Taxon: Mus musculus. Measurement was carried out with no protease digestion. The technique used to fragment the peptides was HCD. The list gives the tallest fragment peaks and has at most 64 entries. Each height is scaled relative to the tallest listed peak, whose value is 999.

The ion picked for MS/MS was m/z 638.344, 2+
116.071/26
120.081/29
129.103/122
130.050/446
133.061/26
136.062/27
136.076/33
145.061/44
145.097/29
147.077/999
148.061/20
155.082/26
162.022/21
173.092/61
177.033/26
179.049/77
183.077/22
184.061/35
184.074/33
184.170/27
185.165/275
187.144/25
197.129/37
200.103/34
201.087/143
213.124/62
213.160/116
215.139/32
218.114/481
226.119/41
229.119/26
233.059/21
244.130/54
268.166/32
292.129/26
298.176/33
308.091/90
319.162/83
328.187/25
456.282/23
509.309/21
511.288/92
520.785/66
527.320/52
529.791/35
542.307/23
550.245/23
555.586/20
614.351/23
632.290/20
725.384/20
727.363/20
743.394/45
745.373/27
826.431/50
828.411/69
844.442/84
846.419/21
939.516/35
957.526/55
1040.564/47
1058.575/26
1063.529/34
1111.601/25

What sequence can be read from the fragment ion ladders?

A neutral mass of 1274.673 Da follows from the precursor at m/z 638.344 with charge 2+.

The y series goes from the C-terminus, and its starting value is water plus a proton (19.018):
y1 147.077: +128.059 = Q
y2 218.114: +71.037 = A
y3 319.162: +101.048 = T
y(n) 1063.529: +744.367 = a gap of unknown composition
From the final y ion to the full peptide (MH+): 212.15 = a gap (could be L/I + V, in either order)

From the N-terminus, the b series, with one proton (1.007) as its origin:
b2 213.160: +212.153 = a gap (could be L/I + V, in either order)
b3 328.187: +115.027 = D
b4 456.282: +128.095 = K
b5 527.320: +71.038 = A
b6 614.351: +87.031 = S
b7 743.394: +129.043 = E
b8 844.442: +101.048 = T
b9 957.526: +113.084 = L/I
b10 1058.575: +101.049 = T
Delta (MH+ - H2O - last b): 199.10 = a gap (could be A + Q, in either order)

These singly charged ions give only part of the sequence: [212.153 Da]DKASETLTAQ. L = Leu or Ile.

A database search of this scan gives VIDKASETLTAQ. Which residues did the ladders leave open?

VI weighs 212.152, for the gap of 212.153.
Whole peptide: calculated 1274.672 Da, measured 1274.673.

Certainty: 0.99
Marked peaks: 130.050 y1-17 | 145.097 internal TA-28 | 147.077 y1 | 155.082 internal TA-18 | 173.092 internal TA | 185.165 a2 | 187.144 internal TL-28 | 197.129 internal TL-18 | 200.103 y2-18 | 201.087 y2-17 | 213.160 b2 | 215.139 internal TL | 218.114 y2 | 229.119 internal ID | 244.130 internal DK | 319.162 y3 | 328.187 b3 | 456.282 b4 | 509.309 b5-18 | 520.785 b10-18^2 | 527.320 b5 | 529.791 b10^2 | 614.351 b6 | 725.384 b7-18 | 743.394 b7 | 826.431 b8-18 | 844.442 b8 | 939.516 b9-18 | 957.526 b9 | 1040.564 b10-18 | 1058.575 b10 | 1063.529 y10 | 1111.601 b11-18